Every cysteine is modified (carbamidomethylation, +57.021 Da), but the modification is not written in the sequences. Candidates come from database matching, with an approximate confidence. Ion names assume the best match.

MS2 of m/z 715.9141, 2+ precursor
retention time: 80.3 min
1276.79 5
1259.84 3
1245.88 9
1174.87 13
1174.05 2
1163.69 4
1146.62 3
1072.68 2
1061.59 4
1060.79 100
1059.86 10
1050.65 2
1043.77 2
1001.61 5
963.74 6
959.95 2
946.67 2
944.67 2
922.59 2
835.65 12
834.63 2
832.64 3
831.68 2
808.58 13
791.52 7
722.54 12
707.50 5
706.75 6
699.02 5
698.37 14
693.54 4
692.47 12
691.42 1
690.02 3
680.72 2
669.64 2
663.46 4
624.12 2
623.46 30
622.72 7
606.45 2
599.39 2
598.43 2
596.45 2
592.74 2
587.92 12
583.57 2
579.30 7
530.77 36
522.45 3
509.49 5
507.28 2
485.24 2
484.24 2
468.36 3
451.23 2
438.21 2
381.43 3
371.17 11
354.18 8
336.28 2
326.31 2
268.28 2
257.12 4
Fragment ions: 257.12 b3; 268.28 y2; 354.18 b4-NH3; 371.17 b4; 381.43 y3; 468.36 b5; 509.49 y4; 530.77 y9++; 579.30 b6-NH3; 587.92 y10++; 596.45 b6; 623.46 y5; 691.42 b7-H2O; 692.47 b7-NH3; 693.54 b7-NH3 isotope; 722.54 y6; 791.52 b8-NH3; 808.58 b8; 835.65 y7; 922.59 b9; 963.74 y8; 1050.65 b10; 1060.79 y9; 1146.62 b11-NH3; 1163.69 b11; 1174.87 y10; 1245.88 y11; 1259.84 b12-NH3; 1276.79 b12
Putative IDs:
#1 GQANPQLVNQLLK(+8) (prob. 99%)
Chemical formula: C56[13C]6H107N17[15N]2O19 | Monoisotopic mass: 1429.8133 Da | Precursor error: +0.3 ppm | Share of listed intensity explained: 75% | Backbone bonds with an ion: 11 of 12 | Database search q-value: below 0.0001 | Protein: Aspartyl/glutamyl-tRNA(Asn/Gln) amidotransferase subunit B (gatB, A6QIC7) | Position in protein: 457-469 | Measured neutral mass: 1429.814 Da | Order not shown by the fragments: G1-Q2

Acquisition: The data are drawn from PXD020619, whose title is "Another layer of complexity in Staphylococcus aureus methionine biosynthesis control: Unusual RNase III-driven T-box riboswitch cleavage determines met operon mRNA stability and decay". Sample origin: Staphylococcus aureus subsp. aureus str. Newman. The sample was digested using trypsin. Ion dissociation was performed by CID. Fragments were measured at unit resolution, so match them within 0.5 m/z.